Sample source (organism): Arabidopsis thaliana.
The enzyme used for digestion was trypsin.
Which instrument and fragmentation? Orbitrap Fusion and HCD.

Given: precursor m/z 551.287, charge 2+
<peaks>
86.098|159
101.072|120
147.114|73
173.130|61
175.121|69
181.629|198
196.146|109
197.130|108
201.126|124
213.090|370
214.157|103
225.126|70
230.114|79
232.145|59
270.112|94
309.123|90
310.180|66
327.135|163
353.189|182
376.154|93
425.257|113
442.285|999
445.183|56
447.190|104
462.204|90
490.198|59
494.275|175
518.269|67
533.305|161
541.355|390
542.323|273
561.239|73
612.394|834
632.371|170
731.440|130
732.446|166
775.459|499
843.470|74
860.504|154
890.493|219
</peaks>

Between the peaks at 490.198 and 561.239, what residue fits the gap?
The peaks are 71.041 apart, matching alanine (A) with residue mass 71.037.

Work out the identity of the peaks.
y1+	175.121
y2+	232.145
y4+	442.285
y5+	541.355
y6+	612.394
y7+	775.459
y8+	890.493
y9++	494.275
b4+	327.135
b5+	490.198
b6+	561.239
y4-NH3+	425.257
b4-H2O+	309.123
a5+	462.204
int VP	197.130
int PD	213.090
int GPD	270.112
int PDY	376.154
imm L/I	86.098

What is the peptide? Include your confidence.
- GGPDYAVPLGR - 99%

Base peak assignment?
The ion at m/z 442.285 is y4+, corresponding to the last 4 residues (PLGR), charge 1+.